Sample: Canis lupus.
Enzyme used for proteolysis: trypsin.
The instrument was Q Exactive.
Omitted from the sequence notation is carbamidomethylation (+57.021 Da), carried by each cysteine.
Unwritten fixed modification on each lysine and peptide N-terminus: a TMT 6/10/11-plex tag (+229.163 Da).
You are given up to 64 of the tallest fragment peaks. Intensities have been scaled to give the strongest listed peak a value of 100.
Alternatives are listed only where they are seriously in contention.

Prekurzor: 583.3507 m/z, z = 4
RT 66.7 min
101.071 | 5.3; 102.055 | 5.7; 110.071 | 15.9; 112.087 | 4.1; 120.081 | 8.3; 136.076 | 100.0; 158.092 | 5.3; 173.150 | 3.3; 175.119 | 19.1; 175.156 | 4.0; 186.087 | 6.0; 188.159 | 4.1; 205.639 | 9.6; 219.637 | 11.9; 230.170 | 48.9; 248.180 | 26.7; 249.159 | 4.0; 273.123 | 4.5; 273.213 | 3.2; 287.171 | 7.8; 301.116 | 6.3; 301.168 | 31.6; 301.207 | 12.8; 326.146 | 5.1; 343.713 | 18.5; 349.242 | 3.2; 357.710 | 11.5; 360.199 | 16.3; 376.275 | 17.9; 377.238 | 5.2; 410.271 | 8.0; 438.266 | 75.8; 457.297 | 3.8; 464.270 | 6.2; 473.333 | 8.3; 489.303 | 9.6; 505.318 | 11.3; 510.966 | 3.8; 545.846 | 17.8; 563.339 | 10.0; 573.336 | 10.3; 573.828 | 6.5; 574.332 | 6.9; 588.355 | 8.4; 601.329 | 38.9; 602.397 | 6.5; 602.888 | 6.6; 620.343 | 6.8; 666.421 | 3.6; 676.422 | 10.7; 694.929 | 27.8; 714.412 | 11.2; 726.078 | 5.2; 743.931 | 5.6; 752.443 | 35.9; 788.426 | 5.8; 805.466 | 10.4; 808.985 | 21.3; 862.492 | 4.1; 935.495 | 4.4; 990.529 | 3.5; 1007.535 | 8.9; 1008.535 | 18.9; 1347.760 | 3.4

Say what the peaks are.
y1 = 376.275, y2 = 505.318, y3 = 620.343, y4^2 = 489.303, y5^2 = 545.846, y7^2 = 666.421, y8^2 = 694.929, y9^2 = 752.443, y10^2 = 808.985, b1 = 301.207, b2 = 438.266, b2^2 = 219.637, b3 = 601.329, b3^2 = 301.168, b4 = 714.412, b4^2 = 357.710, y9-17^2 = 743.931, a1 = 273.213, a2 = 410.271, a3 = 573.336, int(GQ-28) = 158.092, int(GQ) = 186.087, int(N(deam)GQ) = 301.116, immonium Q = 101.071, immonium E = 102.055, immonium H = 110.071, immonium Y = 136.076, intact tag = 230.170

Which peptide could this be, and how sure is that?
- AHYILN(deam)GQILKDEK (98%)